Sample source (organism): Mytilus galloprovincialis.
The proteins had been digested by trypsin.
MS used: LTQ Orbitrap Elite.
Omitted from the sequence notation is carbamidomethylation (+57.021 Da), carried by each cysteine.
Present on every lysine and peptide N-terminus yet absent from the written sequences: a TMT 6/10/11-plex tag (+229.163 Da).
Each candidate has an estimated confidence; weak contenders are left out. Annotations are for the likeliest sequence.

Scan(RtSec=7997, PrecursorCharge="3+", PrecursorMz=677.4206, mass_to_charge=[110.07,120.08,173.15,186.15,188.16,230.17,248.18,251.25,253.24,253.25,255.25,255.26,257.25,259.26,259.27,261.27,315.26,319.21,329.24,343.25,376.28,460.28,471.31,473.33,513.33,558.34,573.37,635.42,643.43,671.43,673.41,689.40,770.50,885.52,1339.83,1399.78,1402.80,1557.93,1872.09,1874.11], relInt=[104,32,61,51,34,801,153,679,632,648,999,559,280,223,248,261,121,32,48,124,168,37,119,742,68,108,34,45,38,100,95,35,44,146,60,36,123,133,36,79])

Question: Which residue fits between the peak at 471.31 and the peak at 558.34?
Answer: The residue mass of serine (S) is 87.03, which matches the gap of 87.03.

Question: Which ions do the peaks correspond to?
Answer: y1 +K = 376.28, y2 +P = 473.33, y4 +TD = 689.40, y6++ +KV = 573.37, b1 +L = 343.25, b2 +Q = 471.31, b3 +S = 558.34, b4 +L = 671.43, b5 +V = 770.50, b6 +D = 885.52, b10 = 1557.93, a1 = 315.26, a4 = 643.43, internal DKVT = 673.41, intact tag = 230.17

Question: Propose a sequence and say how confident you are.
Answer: LQSLVDKVTDPK
Est. probability: 0.99